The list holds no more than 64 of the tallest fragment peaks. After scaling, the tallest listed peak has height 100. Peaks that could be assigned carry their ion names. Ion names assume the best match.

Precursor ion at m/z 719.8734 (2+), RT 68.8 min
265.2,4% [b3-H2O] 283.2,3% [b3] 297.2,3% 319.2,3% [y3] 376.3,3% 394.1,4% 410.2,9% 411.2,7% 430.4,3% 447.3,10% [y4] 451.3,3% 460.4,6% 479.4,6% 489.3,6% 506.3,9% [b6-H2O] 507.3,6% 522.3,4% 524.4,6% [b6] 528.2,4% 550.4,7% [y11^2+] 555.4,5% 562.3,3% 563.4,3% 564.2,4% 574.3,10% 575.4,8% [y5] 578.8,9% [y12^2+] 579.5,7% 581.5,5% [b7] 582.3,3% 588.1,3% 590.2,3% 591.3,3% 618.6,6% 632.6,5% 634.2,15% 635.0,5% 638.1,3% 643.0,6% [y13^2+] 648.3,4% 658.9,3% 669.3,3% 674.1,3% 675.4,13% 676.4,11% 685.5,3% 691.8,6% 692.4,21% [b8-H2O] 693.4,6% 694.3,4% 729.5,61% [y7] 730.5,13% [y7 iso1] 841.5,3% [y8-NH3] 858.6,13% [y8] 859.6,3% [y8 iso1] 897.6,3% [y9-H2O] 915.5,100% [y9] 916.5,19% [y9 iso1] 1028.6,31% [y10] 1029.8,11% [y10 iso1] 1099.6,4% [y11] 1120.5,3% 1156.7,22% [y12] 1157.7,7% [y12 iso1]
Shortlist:
* GPQGALGEPGKQGSR - almost certain, 99%
Theoretical neutral mass: 1437.7324 Da
Precursor mass error: -0.1 ppm
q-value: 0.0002
From protein: Collagen alpha-2(VI) chain (COL6A2, P12110)
Organism: Homo sapiens
Order not fixed by the main ion series: G1-P2, P9-G10, G13-R15

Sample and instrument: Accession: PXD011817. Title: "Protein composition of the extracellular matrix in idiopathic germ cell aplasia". Derived from Homo sapiens. Recorded for this sample: material: testis decellularized extracellular matrix; clinical group: idiopathic non-obstructive azoospermia; extract: urea/thiourea/CHAPS/Zwittergent solubilized ECM proteins, tryptic FASP digest. Enzyme used for proteolysis: trypsin. Instrument = LTQ Orbitrap. Low-resolution MS/MS; allow 0.5 m/z on fragment masses.